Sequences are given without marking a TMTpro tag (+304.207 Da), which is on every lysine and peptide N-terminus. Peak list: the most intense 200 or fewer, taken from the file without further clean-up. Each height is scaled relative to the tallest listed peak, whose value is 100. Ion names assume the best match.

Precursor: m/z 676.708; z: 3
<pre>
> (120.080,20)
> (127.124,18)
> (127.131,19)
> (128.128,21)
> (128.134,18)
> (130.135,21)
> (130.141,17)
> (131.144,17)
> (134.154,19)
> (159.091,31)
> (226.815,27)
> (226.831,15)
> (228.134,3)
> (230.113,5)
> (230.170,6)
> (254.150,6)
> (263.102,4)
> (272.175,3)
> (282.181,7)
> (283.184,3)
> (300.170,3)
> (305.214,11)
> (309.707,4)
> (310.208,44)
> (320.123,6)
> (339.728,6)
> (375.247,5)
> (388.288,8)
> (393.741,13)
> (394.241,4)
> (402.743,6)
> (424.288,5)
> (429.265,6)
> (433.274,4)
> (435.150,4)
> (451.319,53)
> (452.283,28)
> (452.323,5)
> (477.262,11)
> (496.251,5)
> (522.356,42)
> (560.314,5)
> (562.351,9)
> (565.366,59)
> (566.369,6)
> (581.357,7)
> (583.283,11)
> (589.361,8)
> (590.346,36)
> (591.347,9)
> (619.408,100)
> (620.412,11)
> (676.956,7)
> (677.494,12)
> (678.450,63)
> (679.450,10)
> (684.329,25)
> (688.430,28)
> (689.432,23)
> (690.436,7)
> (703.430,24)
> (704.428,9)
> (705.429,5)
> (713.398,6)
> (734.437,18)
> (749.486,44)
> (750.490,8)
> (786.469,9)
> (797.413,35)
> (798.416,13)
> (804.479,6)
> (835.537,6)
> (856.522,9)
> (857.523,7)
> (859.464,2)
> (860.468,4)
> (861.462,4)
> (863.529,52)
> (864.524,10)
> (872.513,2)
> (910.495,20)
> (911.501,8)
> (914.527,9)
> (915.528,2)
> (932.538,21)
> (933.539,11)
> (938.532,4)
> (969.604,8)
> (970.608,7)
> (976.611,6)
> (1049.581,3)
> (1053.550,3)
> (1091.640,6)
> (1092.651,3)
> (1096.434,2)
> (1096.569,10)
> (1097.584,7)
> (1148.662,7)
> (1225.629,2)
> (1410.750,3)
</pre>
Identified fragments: 496.251 is y4, 583.283 is y5, 684.329 is y6, 797.413 is y7, 910.495 is y8, 1096.569 is y9, 477.262 is b2, 590.346 is b3, 703.430 is b4, 804.479 is b5, 932.538 is b6, 786.469 is b5-H2O, 914.527 is b6-H2O, 562.351 is a3, 159.091 is imm W, 305.214 is tag ion, 127.124 is reporter, 127.131 is reporter, 128.128 is reporter, 128.134 is reporter, 130.135 is reporter, 130.141 is reporter, 131.144 is reporter, 134.154 is reporter, 591.347 is b3 13C, 704.428 is b4 13C, 705.429 is b4 13C2, 798.416 is y7 13C, 911.501 is y8 13C, 915.528 is b6-H2O 13C, 933.539 is b6 13C
Interpretation: DGILTQWLLTSYSAR [0.99]
Mods: only the fixed ones
Molecular formula: C86[13C]7H147N21[15N]2O27
Theoretical neutral mass: 2027.1012 Da
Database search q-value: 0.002
Order not shown by the fragments: D1-G2, Y12-R15
Looks chimeric with: QVGVPALVVFM(+15.99)NK, 3+, precursor 676.07. Ions: 451.319 is y1, 565.366 is y2, 589.361 is b3, 688.430 is b4, 856.522 is b6, 859.464 is y4, 969.604 is b7

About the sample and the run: The proteins underwent trypsin digestion. The instrument was Orbitrap Fusion Lumos.